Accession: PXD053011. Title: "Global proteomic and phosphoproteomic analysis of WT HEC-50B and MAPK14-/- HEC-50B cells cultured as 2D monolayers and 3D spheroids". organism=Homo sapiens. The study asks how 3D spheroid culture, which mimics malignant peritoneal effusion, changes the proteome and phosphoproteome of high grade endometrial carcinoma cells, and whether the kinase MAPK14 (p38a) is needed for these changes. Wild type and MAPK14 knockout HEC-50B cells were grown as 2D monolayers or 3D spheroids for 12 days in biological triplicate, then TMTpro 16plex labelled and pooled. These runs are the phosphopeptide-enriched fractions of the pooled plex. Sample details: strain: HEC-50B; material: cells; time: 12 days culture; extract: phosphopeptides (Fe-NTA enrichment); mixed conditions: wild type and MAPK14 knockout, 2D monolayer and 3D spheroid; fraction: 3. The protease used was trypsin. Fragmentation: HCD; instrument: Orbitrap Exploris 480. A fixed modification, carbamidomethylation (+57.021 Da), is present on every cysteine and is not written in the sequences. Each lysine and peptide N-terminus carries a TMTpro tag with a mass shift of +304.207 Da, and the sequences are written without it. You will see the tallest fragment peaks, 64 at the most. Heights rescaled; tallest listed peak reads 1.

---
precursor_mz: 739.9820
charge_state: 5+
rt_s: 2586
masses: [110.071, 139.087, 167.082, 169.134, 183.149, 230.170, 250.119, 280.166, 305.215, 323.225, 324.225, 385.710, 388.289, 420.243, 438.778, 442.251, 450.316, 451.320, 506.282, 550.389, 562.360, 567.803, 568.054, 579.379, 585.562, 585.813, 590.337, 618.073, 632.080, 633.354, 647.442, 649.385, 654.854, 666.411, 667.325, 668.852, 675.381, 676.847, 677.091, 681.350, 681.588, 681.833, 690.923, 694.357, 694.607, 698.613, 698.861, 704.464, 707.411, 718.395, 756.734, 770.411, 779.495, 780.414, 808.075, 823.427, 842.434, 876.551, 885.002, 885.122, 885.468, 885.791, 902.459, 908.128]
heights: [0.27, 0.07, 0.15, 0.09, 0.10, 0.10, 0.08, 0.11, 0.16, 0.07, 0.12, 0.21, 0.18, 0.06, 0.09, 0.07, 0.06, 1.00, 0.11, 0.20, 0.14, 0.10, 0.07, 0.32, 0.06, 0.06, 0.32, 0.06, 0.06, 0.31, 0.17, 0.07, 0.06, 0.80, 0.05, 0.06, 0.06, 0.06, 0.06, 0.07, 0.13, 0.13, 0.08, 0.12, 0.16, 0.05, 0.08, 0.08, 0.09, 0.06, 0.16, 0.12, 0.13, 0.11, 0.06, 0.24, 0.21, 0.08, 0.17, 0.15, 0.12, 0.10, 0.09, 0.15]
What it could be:
1) DAAAHLQTSHKPSAEDAEGQS[Phospho]PLSQK | 0.80
2) DAAAHLQTSHKPS[Phospho]AEDAEGQSPLSQK | 0.15
The doubt is over which residue is modified.
Protein's organism: Homo sapiens
Interpreted peaks (top candidate): 451.320 y1, 579.379 y2, 666.411 y3, 779.495 y4, 876.551 y5, 438.778 y5++, 420.243 b1, 633.354 b4, 770.411 b5, 385.710 b5++, 442.251 b6++, 506.282 b7++, 668.852 b10++, 885.002 b11++, 590.337 b11+++, 675.381 b14+++, 718.395 b15+++, 756.734 b16+++, 780.414 b17+++, 823.427 b18+++, 842.434 b19+++, 885.122 b20+++, 649.385 y3-NH3, 110.071 immonium H, 305.215 cleaved tag